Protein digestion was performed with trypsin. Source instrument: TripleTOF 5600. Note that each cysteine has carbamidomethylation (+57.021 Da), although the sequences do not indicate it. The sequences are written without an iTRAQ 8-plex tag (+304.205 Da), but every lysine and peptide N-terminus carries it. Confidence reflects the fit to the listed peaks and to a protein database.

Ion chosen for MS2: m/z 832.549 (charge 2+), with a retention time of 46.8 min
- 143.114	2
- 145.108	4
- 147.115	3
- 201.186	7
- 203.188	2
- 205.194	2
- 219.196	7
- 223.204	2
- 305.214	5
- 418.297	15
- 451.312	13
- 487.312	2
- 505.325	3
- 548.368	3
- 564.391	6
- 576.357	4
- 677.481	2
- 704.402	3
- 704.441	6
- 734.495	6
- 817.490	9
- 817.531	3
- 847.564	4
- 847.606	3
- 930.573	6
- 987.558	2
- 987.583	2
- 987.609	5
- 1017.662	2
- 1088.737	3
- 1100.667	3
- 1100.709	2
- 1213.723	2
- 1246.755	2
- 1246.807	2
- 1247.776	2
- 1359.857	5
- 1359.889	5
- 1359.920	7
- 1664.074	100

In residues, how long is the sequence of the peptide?
It has 11 residues.

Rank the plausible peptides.
LSAAGILGILK (confidence 99%)

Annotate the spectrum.
451.31 [y1], 677.48 [y3], 734.50 [y4], 847.61 [y5], 1088.74 [y8], 1246.81 [y10], 418.30 [b1], 505.33 [b2], 576.36 [b3], 987.61 [b8], 1100.71 [b9], 487.31 [b2-18], 548.37 [a3], 1664.07 [precursor], 305.21 [intact tag]

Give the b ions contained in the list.
b1, b2, b3, b8 and b9.